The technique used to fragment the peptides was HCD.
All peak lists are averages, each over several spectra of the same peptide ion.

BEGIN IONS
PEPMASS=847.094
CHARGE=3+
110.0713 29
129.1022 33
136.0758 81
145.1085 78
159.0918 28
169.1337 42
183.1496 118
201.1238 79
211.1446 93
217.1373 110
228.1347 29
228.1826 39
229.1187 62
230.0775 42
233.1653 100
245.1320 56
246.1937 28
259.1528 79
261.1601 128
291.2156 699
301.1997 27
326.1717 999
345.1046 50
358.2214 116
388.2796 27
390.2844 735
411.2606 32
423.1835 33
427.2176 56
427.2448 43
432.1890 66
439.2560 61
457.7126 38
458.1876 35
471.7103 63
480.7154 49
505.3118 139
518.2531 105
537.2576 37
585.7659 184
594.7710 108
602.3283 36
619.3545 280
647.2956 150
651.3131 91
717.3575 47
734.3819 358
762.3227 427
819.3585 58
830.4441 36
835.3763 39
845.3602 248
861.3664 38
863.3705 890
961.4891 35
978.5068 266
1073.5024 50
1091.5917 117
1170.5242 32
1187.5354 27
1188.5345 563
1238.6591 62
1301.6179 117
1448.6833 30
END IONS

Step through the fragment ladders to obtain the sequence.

The precursor appears at m/z 847.094 with charge 3+; its neutral mass is 2538.260 Da.

y ladder as read from the C-terminus, with water plus a proton (19.018) as the base:
y1 291.2156: +272.1978 = K(+144.10)
y2 390.2844: +99.0688 = V
y3 505.3118: +115.0274 = D
y4 619.3545: +114.0427 = N
y5 734.3819: +115.0274 = D
y7 978.5068: +244.1249 = tentatively F + P, or L/I + M, order unknown
y8 1091.5917: +113.0849 = L/I
y9 1238.6591: +147.0674 = F
From the final y ion to the full peptide (MH+): 1300.61 = a gap, not read here

The b series goes from the N-terminus, and its starting value is a proton (1.007):
b1 259.1528: +258.1455 = N with the terminal +144.10
b2 358.2214: +99.0686 = V
b(n) 518.2531: +160.0317 = tentatively C + G, order unknown
b(n) 647.2956: +129.0425 = E
b(n) 762.3227: +115.0271 = D
b(n) 863.3705: +101.0478 = T
b(n) 1073.5024: +210.1319 = tentatively L/I + P, order unknown
b(n) 1188.5345: +115.0321 = D
b(n) 1301.6179: +113.0834 = L/I
b(n) 1448.6833: +147.0654 = F

Putting the steps together: (itraq4)-NV[gap 160.0317]EDT[gap 210.1319]DLFL[gap 244.1249]DNDVK(itraq4). This is not a full sequence. I and L are not distinguished.

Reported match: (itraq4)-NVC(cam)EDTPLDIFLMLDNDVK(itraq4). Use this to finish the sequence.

C(cam) weighs 160.031, for the gap of 160.0317.
PL weighs 210.137, for the gap of 210.1319.
ML weighs 244.125, for the gap of 244.1249.
Calculated mass 2538.259 Da; observed 2538.260 Da.

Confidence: high
Fragment matches:
145.1085 intact tag
183.1496 int(PL-CO)
201.1238 int(LD-CO)
211.1446 int(PL)
217.1373 int(LM-CO)
229.1187 int(LD)
230.0775 int(DN)
233.1653 int(IF-CO)
245.1320 int(LM)
259.1528 b1
261.1601 int(IF)
291.2156 y1
326.1717 int(PLD)
345.1046 int(DND)
358.2214 b2
390.2844 y2
427.2176 int(DTPL)
439.2560 int(PLDI)
458.1876 int(LDND)
505.3118 y3
518.2531 b3
602.3283 y4-NH3
619.3545 y4
647.2956 b4
717.3575 y5-NH3
734.3819 y5
762.3227 b5
830.4441 y6-NH3
835.3763 a6
845.3602 b6-H2O
863.3705 b6
961.4891 y7-NH3
978.5068 y7
1073.5024 b8
1091.5917 y8
1170.5242 b9-H2O
1188.5345 b9
1238.6591 y9
1301.6179 b10
1448.6833 b11